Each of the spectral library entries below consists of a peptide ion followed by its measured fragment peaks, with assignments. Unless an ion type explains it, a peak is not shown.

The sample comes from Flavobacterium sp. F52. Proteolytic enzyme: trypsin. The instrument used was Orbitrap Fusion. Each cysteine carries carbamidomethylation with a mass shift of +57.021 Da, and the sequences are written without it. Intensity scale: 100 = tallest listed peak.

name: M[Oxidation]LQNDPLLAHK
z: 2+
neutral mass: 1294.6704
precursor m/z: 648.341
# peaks
233.135 ... 49 a2
355.208 ... 28 y3
389.186 ... 35 b3
468.288 ... 31 y4
616.341 ... 39 precursor-CH4SO++
639.325 ... 93 precursor-H2O++
678.426 ... 100 y6
793.453 ... 34 y7
907.494 ... 47 y8
1035.563 ... 37 y9
$$$$
Reliability: almost certain, 99%